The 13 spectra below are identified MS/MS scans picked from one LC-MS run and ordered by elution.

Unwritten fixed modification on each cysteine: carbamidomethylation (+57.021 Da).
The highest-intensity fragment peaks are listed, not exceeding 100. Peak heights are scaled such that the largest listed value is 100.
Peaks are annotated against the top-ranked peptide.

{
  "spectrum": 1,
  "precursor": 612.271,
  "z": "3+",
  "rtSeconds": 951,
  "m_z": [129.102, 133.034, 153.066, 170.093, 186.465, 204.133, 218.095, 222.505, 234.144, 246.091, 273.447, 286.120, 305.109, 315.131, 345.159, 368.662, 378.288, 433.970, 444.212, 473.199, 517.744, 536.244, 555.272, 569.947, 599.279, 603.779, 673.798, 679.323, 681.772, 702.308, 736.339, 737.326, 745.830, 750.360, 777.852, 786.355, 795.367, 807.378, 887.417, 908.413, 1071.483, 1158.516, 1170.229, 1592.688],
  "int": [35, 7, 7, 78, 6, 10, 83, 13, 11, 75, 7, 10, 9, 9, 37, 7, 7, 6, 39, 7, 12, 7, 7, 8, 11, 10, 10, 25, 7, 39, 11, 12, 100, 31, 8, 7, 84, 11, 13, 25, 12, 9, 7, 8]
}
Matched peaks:
mz,ion
204.133,y2
599.279,y5
736.339,y6
807.378,y7
908.413,y8
1071.483,y9
536.244,y9²⁺
1158.516,y10
673.798,y12²⁺
702.308,y13²⁺
745.830,y14²⁺
795.367,y15²⁺
246.091,b2
345.159,b3
129.102,y1-H2O
737.326,y14-NH3²⁺
786.355,y15-H2O²⁺
218.095,a2
Best hit: NMVSGSTSYTAHEEHGK, almost certain, 99%

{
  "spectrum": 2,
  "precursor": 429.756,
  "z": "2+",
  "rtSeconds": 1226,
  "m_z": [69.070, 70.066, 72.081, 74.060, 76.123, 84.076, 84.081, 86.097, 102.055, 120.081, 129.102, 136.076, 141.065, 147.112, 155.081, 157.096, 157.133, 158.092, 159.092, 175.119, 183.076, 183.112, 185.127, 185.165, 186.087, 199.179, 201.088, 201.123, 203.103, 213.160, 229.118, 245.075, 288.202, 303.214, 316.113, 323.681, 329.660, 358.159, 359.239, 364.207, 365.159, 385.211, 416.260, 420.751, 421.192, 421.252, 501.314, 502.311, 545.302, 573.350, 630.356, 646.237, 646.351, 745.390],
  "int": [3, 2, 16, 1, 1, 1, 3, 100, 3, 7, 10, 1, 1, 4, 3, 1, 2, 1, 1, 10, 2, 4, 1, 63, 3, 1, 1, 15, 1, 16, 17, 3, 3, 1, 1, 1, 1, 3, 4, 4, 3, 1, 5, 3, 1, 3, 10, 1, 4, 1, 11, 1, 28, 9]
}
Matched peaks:
mz,ion
175.119,y1
288.202,y2
416.260,y3
545.302,y4
646.351,y5
323.681,y5²⁺
213.160,b2
158.092,y1-NH3
364.207,y6-H2O²⁺
185.165,a2
420.751,parent-H2O²⁺
183.112,int(VT-H2O)
201.123,int(VT)
72.081,immonium V
74.060,immonium T
86.097,immonium L/I
102.055,immonium E
421.252,parent-H2O²⁺+i
Best hit: LVTEQLR, highly likely, 90%

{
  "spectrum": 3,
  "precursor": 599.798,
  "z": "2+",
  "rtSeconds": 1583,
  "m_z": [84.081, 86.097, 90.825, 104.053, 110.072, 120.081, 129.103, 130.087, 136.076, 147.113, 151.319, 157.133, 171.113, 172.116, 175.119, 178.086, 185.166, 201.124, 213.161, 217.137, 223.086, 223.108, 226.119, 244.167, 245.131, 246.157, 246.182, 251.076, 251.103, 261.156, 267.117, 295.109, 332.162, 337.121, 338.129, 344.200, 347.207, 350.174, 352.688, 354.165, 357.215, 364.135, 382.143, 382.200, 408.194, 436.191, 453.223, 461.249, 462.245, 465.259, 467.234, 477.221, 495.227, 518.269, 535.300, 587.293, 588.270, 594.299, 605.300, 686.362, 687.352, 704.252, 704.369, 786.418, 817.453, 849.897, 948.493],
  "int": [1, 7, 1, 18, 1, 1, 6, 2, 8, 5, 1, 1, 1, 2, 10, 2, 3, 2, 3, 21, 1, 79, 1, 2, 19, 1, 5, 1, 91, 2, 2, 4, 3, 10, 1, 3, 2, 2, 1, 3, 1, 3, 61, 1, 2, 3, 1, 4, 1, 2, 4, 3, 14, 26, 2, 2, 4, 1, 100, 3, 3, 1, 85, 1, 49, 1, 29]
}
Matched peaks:
mz,ion
175.119,y1
246.157,y2
347.207,y3
461.249,y4
518.269,y5
605.300,y6
704.369,y7
352.688,y7²⁺
817.453,y8
948.493,y9
251.103,b2
382.143,b3
495.227,b4
594.299,b5
587.293,y6-H2O
588.270,y6-NH3
686.362,y7-H2O
364.135,b3-H2O
477.221,b4-H2O
223.108,a2
467.234,a4
185.166,int(LV-CO)
213.161,int(LV)
217.137,int(ML-CO)
245.131,int(ML)
267.117,int(YM-CO)
295.109,int(YM)
344.200,int(MLV)
357.215,int(LVSG)
408.194,int(YML)
86.097,immonium L/I
104.053,immonium M
136.076,immonium Y
Best hit: SYMLVSGNTAR, almost certain, 99%

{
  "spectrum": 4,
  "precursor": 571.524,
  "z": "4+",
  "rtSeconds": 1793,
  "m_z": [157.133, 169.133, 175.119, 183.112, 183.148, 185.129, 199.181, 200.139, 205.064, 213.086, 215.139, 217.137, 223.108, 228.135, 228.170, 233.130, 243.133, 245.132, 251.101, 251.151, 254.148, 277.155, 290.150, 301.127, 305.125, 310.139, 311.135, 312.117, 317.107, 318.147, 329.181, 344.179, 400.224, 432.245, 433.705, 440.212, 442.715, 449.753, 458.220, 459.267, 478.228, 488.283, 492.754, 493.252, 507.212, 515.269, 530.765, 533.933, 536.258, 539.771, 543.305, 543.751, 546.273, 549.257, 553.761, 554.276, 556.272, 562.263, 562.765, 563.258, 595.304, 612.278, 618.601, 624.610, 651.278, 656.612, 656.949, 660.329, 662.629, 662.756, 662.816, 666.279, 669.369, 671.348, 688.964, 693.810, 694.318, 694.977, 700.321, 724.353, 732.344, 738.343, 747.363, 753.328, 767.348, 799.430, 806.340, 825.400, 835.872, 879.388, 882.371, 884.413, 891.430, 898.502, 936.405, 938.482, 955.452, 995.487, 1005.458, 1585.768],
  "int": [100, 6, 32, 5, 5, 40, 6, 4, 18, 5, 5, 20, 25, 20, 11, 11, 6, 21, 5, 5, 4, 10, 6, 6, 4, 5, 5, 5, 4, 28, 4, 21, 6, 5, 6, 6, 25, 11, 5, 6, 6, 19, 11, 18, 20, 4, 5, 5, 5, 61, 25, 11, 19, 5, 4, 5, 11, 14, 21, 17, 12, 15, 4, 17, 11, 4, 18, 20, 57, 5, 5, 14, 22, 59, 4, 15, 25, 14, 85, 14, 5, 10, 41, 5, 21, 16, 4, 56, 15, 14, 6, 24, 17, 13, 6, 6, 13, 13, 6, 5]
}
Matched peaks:
mz,ion
175.119,y1
488.283,y4
660.329,y6
747.363,y7
884.413,y8
442.715,y8²⁺
955.452,y9
478.228,y9²⁺
543.751,y10²⁺
612.278,y11²⁺
693.810,y12²⁺
767.348,y13²⁺
835.872,y14²⁺
879.388,y15²⁺
936.405,y16²⁺
624.610,y16³⁺
662.629,y17³⁺
553.761,y19⁴⁺
185.129,b2
530.765,b9²⁺
700.321,b12²⁺
433.705,y8-H2O²⁺
157.133,a2
Best hit: ALLNNSHFYHMAHSGDLAER, almost certain, 99%
Likely also present: M(ox)GLTEYDAVK, charge 2, m/z 571.78; its peaks: b2 205.064, b3 318.147, y4 432.245, y5 595.304, y6 724.353, y7 825.400, y8 938.482

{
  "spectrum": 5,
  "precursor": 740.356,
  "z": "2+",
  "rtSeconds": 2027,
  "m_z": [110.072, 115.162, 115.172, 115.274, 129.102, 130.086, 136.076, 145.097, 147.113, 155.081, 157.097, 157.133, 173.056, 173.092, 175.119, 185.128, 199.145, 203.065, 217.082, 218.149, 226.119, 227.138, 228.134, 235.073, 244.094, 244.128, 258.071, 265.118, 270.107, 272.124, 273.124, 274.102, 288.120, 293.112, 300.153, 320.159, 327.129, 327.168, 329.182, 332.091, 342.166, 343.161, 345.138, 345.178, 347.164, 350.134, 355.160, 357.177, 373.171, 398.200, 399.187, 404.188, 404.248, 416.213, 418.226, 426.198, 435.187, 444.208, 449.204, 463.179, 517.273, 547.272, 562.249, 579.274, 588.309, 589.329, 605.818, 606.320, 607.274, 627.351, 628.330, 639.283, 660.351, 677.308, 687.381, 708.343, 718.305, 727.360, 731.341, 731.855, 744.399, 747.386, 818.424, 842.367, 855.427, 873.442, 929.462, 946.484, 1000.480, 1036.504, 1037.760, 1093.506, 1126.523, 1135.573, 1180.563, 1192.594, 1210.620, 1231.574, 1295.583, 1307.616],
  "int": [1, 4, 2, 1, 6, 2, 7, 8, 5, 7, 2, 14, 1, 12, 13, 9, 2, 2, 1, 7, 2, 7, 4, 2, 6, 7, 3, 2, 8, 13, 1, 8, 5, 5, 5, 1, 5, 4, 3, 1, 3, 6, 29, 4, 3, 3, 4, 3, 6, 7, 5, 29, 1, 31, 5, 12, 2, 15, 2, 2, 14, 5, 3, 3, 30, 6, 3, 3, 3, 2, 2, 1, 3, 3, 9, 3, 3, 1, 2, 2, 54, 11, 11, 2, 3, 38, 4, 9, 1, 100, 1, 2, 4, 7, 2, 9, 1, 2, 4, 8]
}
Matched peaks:
mz,ion
175.119,y1
347.164,y3
404.188,y4
517.273,y5
588.309,y6
687.381,y7
744.399,y8
873.442,y9
1036.504,y10
1135.573,y11
1192.594,y12
1307.616,y13
173.092,b2
288.120,b3
345.138,b4
444.208,b5
607.274,b6
855.427,y9-H2O
155.081,b2-H2O
270.107,b3-H2O
327.129,b4-H2O
426.198,b5-H2O
718.305,b7-H2O
145.097,a2
416.213,a5
579.274,a6
129.102,int(GV-CO)
157.097,int(GV)
157.133,int(AI-CO)
173.056,int(DG)
185.128,int(AI)
217.082,int(TD)
228.134,int(GVA)
265.118,int(YE-CO)
272.124,int(DGV)
274.102,int(TDG)
293.112,int(YE)
320.159,int(GVY)
343.161,int(IGGD)
350.134,int(YEG)
357.177,int(EGVA)
373.171,int(TDGV)
435.187,int(DGVY)
449.204,int(GVYE)
136.076,immonium Y
Best hit: ATDGVYEGVAIGGDR, almost certain, 99%

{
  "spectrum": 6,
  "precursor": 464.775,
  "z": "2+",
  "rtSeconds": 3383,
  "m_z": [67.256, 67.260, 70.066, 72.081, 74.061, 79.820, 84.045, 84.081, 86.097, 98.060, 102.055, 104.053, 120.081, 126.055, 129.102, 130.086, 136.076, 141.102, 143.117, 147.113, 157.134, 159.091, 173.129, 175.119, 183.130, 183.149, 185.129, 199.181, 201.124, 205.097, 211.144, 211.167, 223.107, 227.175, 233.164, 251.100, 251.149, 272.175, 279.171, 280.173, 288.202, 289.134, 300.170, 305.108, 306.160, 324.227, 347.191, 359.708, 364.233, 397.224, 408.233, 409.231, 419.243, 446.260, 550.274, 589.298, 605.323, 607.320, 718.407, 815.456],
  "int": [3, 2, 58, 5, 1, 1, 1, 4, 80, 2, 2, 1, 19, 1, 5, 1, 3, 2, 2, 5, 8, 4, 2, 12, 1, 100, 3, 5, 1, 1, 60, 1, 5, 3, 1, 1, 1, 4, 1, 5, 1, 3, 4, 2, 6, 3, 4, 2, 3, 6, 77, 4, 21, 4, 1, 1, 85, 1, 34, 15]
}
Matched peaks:
mz,ion
175.119,y1
306.160,y2
419.243,y3
605.323,y4
718.407,y5
359.708,y5²⁺
815.456,y6
408.233,y6²⁺
211.144,b2
324.227,b3
289.134,y2-NH3
183.149,a2
272.175,int(IW-CO)
300.170,int(IW)
397.224,int(PIW)
70.066,immonium P
86.097,immonium L/I
104.053,immonium M
159.091,immonium W
Best hit: LPIWIMR, almost certain, 99%

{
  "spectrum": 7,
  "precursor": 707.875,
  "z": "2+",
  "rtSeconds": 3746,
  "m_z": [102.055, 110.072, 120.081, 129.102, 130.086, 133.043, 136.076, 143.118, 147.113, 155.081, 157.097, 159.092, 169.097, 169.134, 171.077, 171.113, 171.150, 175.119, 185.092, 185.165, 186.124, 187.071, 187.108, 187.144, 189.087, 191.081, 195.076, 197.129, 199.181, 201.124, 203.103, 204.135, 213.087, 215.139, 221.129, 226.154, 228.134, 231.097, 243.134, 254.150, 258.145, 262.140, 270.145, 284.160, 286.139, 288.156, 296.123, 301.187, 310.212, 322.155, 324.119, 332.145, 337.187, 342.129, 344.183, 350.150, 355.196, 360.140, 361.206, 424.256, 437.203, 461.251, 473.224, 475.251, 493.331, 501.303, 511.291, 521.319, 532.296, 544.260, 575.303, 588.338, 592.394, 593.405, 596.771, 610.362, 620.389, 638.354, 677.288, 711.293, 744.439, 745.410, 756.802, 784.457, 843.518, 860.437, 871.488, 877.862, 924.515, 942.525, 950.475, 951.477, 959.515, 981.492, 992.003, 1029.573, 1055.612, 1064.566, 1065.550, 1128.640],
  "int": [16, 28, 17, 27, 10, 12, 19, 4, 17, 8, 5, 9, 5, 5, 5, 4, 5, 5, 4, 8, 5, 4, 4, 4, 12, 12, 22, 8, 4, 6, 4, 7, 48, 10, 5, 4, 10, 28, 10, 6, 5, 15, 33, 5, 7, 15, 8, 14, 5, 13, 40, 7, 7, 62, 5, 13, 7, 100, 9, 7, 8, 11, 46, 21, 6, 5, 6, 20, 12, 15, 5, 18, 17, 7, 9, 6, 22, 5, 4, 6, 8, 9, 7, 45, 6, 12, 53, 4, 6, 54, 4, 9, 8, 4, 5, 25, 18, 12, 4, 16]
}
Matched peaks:
mz,ion
147.113,y1
262.140,y2
361.206,y3
475.251,y4
588.338,y5
784.457,y7
871.488,y8
942.525,y9
1055.612,y10
231.097,b2
360.140,b3
473.224,b4
544.260,b5
129.102,y1-H2O
130.086,y1-NH3
344.183,y3-NH3
924.515,y9-H2O
213.087,b2-H2O
342.129,b3-H2O
102.055,a1
203.103,a2
332.145,a3
157.097,int(SP-CO)
169.134,int(PV-CO)
185.092,int(SP)
197.129,int(PV)
215.139,int(EL-CO)
228.134,int(LN)
243.134,int(EL)
284.160,int(SPV)
310.212,int(PVL)
355.196,int(ASPV)
424.256,int(PVLN)
638.354,int(PVLNVD)
Best hit: (ac)-STELASPVLNVDK, almost certain, 99%
Likely also present: TSVVGEVLVAWQK, charge 2, m/z 708.40; its peaks: b2 189.087, b3 288.156, y3 461.251, y6 744.439, y9 1029.573, y10 1128.640

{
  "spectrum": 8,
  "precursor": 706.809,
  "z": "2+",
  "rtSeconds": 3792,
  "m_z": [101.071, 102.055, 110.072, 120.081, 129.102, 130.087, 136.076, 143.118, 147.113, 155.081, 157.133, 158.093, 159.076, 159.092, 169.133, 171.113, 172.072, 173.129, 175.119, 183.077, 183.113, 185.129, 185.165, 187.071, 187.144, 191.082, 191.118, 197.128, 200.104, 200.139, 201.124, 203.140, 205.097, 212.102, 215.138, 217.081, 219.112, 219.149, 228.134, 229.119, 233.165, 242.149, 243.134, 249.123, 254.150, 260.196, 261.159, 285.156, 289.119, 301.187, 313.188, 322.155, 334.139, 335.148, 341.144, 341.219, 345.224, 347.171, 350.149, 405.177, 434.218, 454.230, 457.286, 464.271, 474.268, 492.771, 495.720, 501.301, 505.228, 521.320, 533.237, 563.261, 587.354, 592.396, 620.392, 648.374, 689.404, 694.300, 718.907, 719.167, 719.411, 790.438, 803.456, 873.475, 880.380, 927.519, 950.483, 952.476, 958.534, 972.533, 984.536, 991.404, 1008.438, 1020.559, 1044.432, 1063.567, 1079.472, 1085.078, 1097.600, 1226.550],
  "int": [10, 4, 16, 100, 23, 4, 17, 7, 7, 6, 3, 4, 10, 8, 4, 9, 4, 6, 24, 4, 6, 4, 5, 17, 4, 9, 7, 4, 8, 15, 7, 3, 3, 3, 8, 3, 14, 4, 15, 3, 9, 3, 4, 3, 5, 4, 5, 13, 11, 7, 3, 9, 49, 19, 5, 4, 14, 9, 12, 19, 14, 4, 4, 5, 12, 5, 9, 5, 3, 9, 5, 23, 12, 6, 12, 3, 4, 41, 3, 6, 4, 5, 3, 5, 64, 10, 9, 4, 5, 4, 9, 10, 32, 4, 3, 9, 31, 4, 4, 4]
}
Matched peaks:
mz,ion
175.119,y1
335.148,y2
434.218,y3
563.261,y4
694.300,y5
880.380,y6
1008.438,y7
1079.472,y8
1226.550,y9
187.071,b2
334.139,b3
405.177,b4
533.237,b5
158.093,y1-NH3
991.404,y7-NH3
495.720,y7-H2O²⁺
159.076,a2
191.118,int(AF-CO)
200.104,int(AQ)
201.124,int(EV-CO)
219.112,int(AF)
229.119,int(EV)
347.171,int(FAQ)
101.071,immonium Q
102.055,immonium E
120.081,immonium F
159.092,immonium W
Best hit: DAFAQWMEVCR, almost certain, 99%

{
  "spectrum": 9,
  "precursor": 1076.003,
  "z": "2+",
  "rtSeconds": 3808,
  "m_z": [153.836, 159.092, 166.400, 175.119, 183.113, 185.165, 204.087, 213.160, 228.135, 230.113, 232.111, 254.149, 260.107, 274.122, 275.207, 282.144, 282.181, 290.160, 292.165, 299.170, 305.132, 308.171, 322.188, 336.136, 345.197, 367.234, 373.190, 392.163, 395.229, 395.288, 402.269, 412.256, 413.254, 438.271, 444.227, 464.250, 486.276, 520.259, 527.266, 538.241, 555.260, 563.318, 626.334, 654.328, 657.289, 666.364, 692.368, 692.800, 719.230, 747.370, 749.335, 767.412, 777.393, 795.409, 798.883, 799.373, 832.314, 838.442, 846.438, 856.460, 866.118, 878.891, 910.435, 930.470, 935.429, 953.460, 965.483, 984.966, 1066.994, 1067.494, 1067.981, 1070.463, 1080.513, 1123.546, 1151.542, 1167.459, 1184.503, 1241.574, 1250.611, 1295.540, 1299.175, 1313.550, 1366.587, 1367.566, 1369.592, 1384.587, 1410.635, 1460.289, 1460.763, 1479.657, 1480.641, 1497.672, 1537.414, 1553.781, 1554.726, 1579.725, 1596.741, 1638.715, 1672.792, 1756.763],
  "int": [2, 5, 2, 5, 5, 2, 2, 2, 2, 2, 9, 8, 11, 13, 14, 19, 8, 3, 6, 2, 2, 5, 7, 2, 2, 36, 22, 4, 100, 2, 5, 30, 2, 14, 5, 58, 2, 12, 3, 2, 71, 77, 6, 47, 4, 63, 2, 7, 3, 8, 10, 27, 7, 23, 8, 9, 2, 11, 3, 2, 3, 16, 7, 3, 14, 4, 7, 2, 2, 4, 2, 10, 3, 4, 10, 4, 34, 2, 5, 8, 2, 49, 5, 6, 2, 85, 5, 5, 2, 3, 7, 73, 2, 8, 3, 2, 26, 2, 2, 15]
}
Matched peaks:
mz,ion
275.207,y2
438.271,y3
666.364,y5
795.409,y6
910.435,y7
1070.463,y8
1184.503,y9
1313.550,y10
1384.587,y11
692.800,y11²⁺
1497.672,y12
749.335,y12²⁺
1596.741,y13
1756.763,y14
878.891,y14²⁺
935.429,y15²⁺
984.966,y16²⁺
282.144,b3
395.229,b4
555.260,b5
654.328,b6
767.412,b7
838.442,b8
1241.574,b11
777.393,y6-H2O
1295.540,y10-H2O
1366.587,y11-H2O
1367.566,y11-NH3
1479.657,y12-H2O
1480.641,y12-NH3
1579.725,y13-NH3
254.149,a3
367.234,a4
527.266,a5
626.334,a6
1066.994,parent-H2O²⁺
1067.494,parent-NH3²⁺
185.165,int(VL-CO)
213.160,int(VL)
232.111,int(CV-CO)
260.107,int(CV)
274.122,int(LC)
292.165,int(YK)
373.190,int(VLC)
392.163,int(PMY)
444.227,int(AVLC)
486.276,int(LCVL)
520.259,int(PMYK)
Best hit: (pyro)-QAVLCVLAENCDEPMYKK, almost certain, 99%

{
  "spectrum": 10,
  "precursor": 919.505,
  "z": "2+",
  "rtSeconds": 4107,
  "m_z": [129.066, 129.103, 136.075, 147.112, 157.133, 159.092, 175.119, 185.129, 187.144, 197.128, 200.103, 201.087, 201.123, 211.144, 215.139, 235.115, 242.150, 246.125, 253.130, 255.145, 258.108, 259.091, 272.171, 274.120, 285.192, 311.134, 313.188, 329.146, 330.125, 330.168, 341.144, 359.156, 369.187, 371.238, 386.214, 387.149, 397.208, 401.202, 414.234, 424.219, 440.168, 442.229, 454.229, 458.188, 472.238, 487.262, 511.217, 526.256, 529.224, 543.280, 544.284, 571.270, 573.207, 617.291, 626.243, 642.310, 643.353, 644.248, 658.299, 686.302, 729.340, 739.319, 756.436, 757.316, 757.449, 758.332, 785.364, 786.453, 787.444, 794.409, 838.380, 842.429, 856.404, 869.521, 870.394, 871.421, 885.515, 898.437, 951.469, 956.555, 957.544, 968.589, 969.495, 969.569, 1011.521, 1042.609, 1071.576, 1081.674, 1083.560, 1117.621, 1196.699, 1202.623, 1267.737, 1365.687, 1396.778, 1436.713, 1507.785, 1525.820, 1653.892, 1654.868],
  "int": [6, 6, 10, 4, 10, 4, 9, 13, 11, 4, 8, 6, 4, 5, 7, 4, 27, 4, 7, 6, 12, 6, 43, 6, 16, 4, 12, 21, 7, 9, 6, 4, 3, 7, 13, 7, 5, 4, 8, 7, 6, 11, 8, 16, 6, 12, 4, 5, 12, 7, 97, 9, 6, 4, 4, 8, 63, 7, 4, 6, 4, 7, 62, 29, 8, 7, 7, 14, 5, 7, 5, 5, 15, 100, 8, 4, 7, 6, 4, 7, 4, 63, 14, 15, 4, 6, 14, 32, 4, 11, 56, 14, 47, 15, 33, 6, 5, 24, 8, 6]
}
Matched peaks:
mz,ion
175.119,y1
272.171,y2
386.214,y3
487.262,y4
544.284,y5
643.353,y6
756.436,y7
869.521,y8
968.589,y9
1081.674,y10
1196.699,y11
1267.737,y12
1396.778,y13
1525.820,y14
1653.892,y16
185.129,b2
242.150,b3
313.188,b4
442.229,b5
571.270,b6
642.310,b7
969.495,b10
255.145,y2-NH3
369.187,y3-NH3
424.219,b5-H2O
739.319,b8-H2O
157.133,a2
285.192,a4
414.234,a5
543.280,a6
129.066,int(AG)
200.103,int(AGA)
201.087,int(AE)
258.108,int(GAE)
259.091,int(EE)
329.146,int(AGAE)
387.149,int(GAEE)
Best hit: IAGAEEADLVLLVGTNPR, almost certain, 99%

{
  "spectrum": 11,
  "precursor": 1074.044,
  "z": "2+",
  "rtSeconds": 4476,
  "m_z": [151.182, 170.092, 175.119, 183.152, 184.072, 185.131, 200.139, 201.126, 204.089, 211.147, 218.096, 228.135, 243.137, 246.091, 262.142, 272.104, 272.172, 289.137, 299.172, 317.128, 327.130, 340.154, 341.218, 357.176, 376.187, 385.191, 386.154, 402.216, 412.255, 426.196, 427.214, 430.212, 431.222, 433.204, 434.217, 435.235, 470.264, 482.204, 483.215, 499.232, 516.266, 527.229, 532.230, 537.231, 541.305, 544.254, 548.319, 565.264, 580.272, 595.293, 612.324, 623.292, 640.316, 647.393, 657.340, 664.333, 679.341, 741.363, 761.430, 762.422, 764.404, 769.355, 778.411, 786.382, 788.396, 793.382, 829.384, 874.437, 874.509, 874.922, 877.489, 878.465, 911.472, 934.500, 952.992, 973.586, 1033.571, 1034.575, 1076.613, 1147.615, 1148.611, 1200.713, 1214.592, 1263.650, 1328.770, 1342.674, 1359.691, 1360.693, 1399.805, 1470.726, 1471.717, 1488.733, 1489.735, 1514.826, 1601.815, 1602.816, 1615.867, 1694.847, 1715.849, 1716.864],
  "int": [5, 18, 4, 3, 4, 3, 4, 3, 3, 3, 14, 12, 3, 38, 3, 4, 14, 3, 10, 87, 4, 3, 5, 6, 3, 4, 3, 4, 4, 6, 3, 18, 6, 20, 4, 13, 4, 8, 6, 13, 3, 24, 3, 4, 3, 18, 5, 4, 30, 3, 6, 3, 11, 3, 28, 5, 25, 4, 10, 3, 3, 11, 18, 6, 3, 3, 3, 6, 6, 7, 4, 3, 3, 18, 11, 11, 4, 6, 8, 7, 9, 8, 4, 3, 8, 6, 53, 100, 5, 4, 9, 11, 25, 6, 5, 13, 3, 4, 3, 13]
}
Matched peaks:
mz,ion
175.119,y1
272.172,y2
435.235,y3
548.319,y4
647.393,y5
761.430,y6
874.509,y7
973.586,y8
1200.713,y10
1328.770,y11
1399.805,y12
1514.826,y13
1615.867,y14
201.126,b2
532.230,b5
1694.847,b16-H2O
Best hit: SLDDTTDAQQVVINVIYPR, highly likely, 90%

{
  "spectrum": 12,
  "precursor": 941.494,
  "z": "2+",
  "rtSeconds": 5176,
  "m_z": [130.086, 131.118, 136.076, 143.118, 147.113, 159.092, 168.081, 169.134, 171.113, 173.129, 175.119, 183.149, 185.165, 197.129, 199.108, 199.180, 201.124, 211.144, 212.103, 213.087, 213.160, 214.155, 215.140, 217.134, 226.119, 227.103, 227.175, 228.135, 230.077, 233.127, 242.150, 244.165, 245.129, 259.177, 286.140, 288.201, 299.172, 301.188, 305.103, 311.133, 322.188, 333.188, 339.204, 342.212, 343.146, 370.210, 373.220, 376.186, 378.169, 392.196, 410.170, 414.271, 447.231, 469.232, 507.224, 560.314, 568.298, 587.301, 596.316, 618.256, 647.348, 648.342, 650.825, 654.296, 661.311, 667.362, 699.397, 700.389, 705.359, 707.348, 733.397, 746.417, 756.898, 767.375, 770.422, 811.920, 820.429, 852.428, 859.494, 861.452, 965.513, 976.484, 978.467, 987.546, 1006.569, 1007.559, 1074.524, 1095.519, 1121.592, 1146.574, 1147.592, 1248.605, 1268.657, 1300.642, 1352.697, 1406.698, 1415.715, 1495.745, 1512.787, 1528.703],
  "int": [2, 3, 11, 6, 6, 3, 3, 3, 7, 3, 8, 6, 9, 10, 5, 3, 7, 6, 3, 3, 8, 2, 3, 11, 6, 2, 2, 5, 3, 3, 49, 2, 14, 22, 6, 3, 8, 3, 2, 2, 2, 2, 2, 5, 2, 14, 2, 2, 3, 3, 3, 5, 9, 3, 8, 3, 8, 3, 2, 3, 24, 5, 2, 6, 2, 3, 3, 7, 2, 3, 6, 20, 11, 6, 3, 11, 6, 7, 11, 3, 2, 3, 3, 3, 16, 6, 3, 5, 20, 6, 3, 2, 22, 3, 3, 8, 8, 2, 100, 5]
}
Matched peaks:
mz,ion
175.119,y1
333.188,y3
447.231,y4
560.314,y5
647.348,y6
746.417,y7
859.494,y8
1006.569,y9
1121.592,y10
1268.657,y11
1512.787,y13
756.898,y13²⁺
242.150,b3
370.210,b4
811.920,y14-H2O²⁺
596.316,b6-H2O
214.155,a3
342.212,a4
143.118,int(GL-CO)
171.113,int(GL)
173.129,int(SI-CO)
185.165,int(IV-CO)
201.124,int(SI)
213.160,int(IV)
217.134,int(PF-CO)
226.119,int(QP)
228.135,int(IN)
245.129,int(PF)
299.172,int(GLQ)
339.204,int(LQP)
376.186,int(DFI)
392.196,int(PFF)
410.170,int(FFD)
507.224,int(PFFD)
654.296,int(PFFDF)
767.375,int(PFFDFI)
Best hit: AGLQPFFDFIVSINGTR, almost certain, 99%

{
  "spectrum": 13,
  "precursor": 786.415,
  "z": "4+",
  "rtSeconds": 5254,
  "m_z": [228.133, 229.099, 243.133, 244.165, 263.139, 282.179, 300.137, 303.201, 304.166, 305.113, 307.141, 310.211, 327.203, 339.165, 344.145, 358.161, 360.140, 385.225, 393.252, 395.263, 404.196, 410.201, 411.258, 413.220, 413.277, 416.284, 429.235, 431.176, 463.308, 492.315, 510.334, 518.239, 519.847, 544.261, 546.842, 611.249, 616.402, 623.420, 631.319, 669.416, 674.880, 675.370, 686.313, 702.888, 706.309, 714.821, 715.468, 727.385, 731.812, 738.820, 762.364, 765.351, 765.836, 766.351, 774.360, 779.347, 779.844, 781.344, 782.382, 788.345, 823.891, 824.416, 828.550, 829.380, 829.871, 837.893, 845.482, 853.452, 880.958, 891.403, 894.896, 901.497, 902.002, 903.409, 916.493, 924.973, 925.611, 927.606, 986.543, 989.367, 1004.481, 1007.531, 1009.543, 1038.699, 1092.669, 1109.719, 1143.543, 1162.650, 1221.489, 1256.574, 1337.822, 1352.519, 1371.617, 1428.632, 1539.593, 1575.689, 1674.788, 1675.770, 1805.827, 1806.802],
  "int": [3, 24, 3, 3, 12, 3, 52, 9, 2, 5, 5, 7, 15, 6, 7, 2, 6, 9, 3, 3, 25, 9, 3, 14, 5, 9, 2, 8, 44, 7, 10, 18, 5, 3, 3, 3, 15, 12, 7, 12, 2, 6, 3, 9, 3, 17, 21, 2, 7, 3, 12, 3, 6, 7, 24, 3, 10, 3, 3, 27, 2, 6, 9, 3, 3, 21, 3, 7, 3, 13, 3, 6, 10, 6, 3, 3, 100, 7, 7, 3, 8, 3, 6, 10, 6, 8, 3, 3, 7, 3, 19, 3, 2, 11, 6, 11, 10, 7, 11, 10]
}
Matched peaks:
mz,ion
303.201,y3
416.284,y4
616.402,y6
715.468,y7
828.550,y8
925.611,y9
463.308,y9²⁺
1038.699,y10
519.847,y10²⁺
1109.719,y11
1337.822,y13
669.416,y13²⁺
327.203,b3
1256.574,b11
1371.617,b12
686.313,b12²⁺
1428.632,b13
714.821,b13²⁺
1575.689,b14
788.345,b14²⁺
1674.788,b15
837.893,b15²⁺
1805.827,b16
903.409,b16²⁺
706.309,b13-NH3²⁺
779.347,b14-H2O²⁺
779.844,b14-NH3²⁺
829.380,b15-NH3²⁺
894.896,b16-NH3²⁺
228.133,int(NL)
229.099,int(MP)
282.179,int(ALP)
300.137,int(PMA)
304.166,int(GFV)
310.211,int(PLV)
360.140,int(MPM)
395.263,int(ALPL)
411.258,int(PLVT)
413.220,int(PMAL)
413.277,int(LVTV)
431.176,int(MPMA)
Best hit: VNLIGEHTDYNDGFVMPMALPLVTVIVGK, almost certain, 99%

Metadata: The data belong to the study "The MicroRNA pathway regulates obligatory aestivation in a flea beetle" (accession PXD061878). The sample was taken from Psylliodes chrysocephalus. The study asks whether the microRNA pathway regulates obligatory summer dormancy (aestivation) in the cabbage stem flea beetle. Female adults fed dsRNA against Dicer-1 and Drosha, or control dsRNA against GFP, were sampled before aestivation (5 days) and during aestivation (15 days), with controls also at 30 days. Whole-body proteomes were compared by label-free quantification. Recorded for this sample: material: whole body, adult females (pool of 4). Peptides were produced with trypsin as the protease. Spectra from Q Exactive, fragmentation method HCD.